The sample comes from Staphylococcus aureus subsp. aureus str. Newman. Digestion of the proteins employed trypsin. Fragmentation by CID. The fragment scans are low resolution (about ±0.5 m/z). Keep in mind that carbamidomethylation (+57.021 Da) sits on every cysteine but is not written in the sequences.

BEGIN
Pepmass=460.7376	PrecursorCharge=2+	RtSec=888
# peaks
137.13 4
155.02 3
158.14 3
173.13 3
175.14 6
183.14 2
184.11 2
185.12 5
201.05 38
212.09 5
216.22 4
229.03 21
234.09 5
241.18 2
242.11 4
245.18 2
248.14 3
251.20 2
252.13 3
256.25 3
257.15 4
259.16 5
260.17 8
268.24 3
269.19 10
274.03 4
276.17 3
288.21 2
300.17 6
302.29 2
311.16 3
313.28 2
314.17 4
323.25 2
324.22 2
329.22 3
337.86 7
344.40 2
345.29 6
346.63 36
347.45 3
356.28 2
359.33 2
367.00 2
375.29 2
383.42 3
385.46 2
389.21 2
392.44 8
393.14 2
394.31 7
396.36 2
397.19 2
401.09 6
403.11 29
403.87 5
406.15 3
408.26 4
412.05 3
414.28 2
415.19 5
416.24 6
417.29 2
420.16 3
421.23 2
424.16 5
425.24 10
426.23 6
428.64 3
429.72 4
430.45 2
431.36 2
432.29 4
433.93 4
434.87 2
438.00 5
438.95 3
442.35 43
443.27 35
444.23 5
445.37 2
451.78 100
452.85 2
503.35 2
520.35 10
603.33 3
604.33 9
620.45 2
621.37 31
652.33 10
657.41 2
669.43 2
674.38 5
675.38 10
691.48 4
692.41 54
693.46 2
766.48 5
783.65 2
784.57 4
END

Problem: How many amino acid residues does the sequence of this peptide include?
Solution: Peptide length = 8 residues.

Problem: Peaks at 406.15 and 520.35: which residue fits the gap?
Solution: A residue mass of 114.04, that of asparagine (N), matches the observed gap of 114.20.

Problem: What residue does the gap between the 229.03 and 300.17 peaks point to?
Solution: gap=71.14; residue=alanine (A); residue mass=71.04

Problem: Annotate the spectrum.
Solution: 269.19: y2 +NK[Label:13C(6)15N(2)]; 406.15: y3 +H; 520.35: y4 +N; 621.37: y5 +T; 692.41: y6 +A; 346.63: y6++; 403.11: y7++ +L; 229.03: b2 +DL; 300.17: b3 +A; 652.33: b6 +TNH; 137.13: y1-H2O; 251.20: y2-H2O; 603.33: y5-H2O; 604.33: y5-NH3; 674.38: y6-H2O; 675.38: y6-NH3; 201.05: a2; 451.78: parent-H2O++; 693.46: y6 isotope

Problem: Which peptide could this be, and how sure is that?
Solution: DLATNHNK[Label:13C(6)15N(2)]
Chance of being right: 0.99

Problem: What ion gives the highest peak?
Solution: The peak at m/z 451.78 belongs to parent-H2O++, i.e. the whole peptide after loss of water.

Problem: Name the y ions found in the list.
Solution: y2, y3, y4, y5, y6 and y7.

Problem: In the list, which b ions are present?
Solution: b2, b3 and b6.

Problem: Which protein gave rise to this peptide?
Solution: Elastin-binding protein EbpS (ebpS, A6QH29), residues 61 to 68.